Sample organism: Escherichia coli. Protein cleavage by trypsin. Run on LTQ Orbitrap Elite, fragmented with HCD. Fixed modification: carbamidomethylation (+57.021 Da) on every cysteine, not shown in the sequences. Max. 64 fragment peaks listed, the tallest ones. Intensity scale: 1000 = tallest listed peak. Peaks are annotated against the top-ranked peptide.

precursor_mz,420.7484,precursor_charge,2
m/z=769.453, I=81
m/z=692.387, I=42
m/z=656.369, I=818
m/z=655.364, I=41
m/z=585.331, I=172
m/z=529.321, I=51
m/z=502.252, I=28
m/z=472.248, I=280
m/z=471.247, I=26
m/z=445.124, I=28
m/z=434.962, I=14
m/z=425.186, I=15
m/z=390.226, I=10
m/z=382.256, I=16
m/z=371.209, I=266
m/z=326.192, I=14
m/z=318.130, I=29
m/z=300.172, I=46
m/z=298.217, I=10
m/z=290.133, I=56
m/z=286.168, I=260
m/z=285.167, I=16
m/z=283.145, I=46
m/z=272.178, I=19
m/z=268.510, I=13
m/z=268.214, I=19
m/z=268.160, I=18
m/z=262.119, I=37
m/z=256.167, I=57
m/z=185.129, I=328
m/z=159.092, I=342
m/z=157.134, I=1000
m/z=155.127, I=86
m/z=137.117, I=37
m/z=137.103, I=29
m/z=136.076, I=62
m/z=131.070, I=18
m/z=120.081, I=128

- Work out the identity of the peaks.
  y1 = 155.127; y2 = 286.168; y3 = 472.248; y4 = 585.331; y5 = 656.369; y6 = 769.453; b2 = 185.129; b3 = 256.167; y1-H2O = 137.117; y2-H2O = 268.160; a2 = 157.134; LW-CO internal = 272.178; WM-CO internal = 290.133; LAL internal = 298.217; LW internal = 300.172; WM internal = 318.130; ALW internal = 371.209; ALWM internal = 502.252; W immonium = 159.092

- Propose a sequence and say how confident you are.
  ALALWMK(+8.01)
Match confidence: almost certain, 99%

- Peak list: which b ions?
  b2 and b3.